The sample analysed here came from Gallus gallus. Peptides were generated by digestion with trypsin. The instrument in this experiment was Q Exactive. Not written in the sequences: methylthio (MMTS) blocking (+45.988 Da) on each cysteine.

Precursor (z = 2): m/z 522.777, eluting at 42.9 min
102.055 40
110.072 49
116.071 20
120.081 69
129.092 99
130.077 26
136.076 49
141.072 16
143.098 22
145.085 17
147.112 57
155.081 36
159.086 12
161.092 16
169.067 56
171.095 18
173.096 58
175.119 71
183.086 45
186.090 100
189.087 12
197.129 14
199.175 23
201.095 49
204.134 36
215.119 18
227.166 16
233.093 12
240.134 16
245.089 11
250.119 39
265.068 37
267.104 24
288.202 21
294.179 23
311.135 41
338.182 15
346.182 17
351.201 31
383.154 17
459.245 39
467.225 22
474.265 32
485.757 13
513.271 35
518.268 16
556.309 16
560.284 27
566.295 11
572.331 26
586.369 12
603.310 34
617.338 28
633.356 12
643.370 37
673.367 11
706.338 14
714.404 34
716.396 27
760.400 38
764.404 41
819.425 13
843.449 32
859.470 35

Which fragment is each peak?
imm. E at 102.055, imm. H at 110.072, imm. F at 120.081, y1 at 147.112, b2 at 186.090, y2 at 294.179, internal SLH at 338.182, internal SLHE at 467.225, y8-NH3^2+ at 485.757, y4 at 560.284, y5 at 673.367, y6 at 760.400, y7 at 859.470

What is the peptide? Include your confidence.
GQVSLHEFK
How sure: 99%
Likely also present: EAEAAIFHR (2+), giving y1 at 175.119, y3 at 459.245, y4 at 572.331, y5 at 643.370, y6 at 714.404, y7 at 843.449